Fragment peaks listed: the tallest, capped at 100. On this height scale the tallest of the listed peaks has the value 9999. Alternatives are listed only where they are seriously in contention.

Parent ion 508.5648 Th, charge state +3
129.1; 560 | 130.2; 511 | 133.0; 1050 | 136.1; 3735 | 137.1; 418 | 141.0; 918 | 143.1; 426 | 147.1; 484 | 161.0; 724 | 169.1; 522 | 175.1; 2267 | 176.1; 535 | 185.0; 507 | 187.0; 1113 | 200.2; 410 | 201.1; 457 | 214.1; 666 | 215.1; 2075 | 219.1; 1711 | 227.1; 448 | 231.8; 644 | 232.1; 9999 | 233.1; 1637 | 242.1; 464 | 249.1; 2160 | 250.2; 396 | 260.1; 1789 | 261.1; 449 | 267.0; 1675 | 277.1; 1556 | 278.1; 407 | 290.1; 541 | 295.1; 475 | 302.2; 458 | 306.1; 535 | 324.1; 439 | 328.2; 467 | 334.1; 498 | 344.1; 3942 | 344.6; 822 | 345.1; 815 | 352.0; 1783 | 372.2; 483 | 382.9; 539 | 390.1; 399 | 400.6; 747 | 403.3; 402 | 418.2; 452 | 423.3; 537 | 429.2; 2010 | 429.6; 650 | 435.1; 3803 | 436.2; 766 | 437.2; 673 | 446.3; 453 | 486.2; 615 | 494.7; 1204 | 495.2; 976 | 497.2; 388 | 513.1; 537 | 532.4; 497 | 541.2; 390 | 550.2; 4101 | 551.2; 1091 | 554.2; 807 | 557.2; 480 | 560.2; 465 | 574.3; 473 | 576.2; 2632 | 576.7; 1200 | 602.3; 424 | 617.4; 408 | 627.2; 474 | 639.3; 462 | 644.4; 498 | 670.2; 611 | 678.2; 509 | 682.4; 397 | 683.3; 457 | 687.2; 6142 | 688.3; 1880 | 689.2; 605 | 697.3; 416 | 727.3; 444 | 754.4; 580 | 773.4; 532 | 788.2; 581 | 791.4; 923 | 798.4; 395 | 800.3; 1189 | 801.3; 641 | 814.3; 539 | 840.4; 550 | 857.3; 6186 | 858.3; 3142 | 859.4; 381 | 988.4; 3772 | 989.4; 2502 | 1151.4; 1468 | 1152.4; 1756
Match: C(+57.02)VIYMGIHDMER [firm]
Modifications: carbamidomethylation on C1
Calculated monoisotopic mass: 1522.6731 Da
Mass error: -0.3 ppm
Share of listed intensity explained: 58%
Backbone bonds with an ion: 10 of 11
Protein match: Tryptophan synthase beta chain (trpB, Q118P8)
Observed mass: 1522.673 Da
Ions assigned: 133.0 (a1) | 136.1 (immonium Y) | 175.1 (y1) | 187.0 (b3^2+) | 232.1 (a2) | 242.1 (b2-H2O) | 260.1 (b2) | 344.1 (y5^2+) | 400.6 (y6^2+) | 418.2 (y3-NH3) | 429.2 (y7^2+) | 435.1 (y3) | 436.2 (y3 iso1) | 494.7 (y8^2+) | 550.2 (y4) | 551.2 (y4 iso1) | 576.2 (y9^2+) | 670.2 (y5-NH3) | 682.4 (y11^2+) | 687.2 (y5) | 688.3 (y5 iso1) | 800.3 (y6) | 801.3 (y6 iso1) | 857.3 (y7) | 858.3 (y7 iso1) | 988.4 (y8) | 989.4 (y8 iso1) | 1151.4 (y9)

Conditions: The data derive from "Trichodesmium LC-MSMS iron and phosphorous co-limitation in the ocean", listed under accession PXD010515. Organism of origin: Trichodesmium erythraeum IMS101. Conditions of this sample: strain: IMS101. Digestion was done with trypsin. The spectra were recorded on Orbitrap Fusion. Fragments were measured at unit resolution, so match them within 0.5 m/z.